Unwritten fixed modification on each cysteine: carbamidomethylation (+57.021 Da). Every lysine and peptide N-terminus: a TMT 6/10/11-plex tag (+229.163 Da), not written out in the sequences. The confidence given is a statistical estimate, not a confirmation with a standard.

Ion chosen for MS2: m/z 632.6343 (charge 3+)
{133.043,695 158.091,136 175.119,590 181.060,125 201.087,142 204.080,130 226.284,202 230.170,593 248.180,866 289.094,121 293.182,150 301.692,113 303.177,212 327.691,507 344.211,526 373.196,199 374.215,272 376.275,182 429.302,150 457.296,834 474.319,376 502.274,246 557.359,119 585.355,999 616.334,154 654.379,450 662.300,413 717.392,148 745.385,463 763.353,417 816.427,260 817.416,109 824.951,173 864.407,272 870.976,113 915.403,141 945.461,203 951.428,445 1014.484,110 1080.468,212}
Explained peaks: 175.119 [y1] | 303.177 [y3] | 374.215 [y4] | 502.274 [y5] | 662.300 [y6] | 763.353 [y7] | 864.407 [y8] | 951.428 [y9] | 1080.468 [y10] | 344.211 [b1] | 457.296 [b2] | 585.355 [b3] | 745.385 [b4] | 816.427 [b5] | 945.461 [b6] | 158.091 [y1-NH3] | 1014.484 [b7-H2O] | 429.302 [a2] | 557.359 [a3] | 717.392 [a4] | 201.087 [int. AE] | 289.094 [int. QC] | 133.043 [immonium C(cam)] | 230.170 [cleaved tag]
Rank 1: NLQCAESTTCQAGAR (99%)
Elemental formula: C71[13C]4H127N24[15N]O28S2 | Cleavages seen: 13 of 14 | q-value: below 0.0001 | Precursor neutral mass: 1894.881 Da | Order not shown by the fragments: G13-A14

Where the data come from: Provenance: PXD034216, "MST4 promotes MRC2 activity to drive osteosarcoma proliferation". The biological source of the sample is Homo sapiens. Protease used: trypsin. The spectra come from Orbitrap Fusion, and fragmentation was by HCD.